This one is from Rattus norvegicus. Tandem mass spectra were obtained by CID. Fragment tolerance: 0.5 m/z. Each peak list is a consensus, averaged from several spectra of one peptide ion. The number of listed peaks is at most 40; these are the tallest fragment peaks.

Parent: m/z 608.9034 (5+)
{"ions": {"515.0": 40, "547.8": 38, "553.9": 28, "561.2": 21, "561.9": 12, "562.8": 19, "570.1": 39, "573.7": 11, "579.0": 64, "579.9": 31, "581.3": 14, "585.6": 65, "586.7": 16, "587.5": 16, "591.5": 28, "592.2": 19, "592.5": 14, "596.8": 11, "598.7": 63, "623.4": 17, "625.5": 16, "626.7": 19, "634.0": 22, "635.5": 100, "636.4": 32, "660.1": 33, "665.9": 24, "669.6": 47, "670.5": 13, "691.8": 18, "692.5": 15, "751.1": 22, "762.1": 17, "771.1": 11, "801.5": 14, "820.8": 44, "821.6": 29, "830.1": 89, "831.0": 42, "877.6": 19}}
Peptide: WMRPSQELQIIGTYAQTEMGHGTHLR
Estimated probability: 0.90
Alternative assignments: none found
PTMs: none
Chemical formula: C132H206N40O39S2
Calculated monoisotopic mass: 3039.4807 Da
Cleavages seen: 7 of 25
Taxon: Rattus norvegicus
Order not fixed by the main ion series: W1-L8, Y14-A15, Q16-R26
Peak labels:
ion	m/z
b8++	515.0
b9++	579.0
y11++	634.0
b10++	635.5
y13++	751.1
b13++	771.1
y14++	801.5
y15++	830.1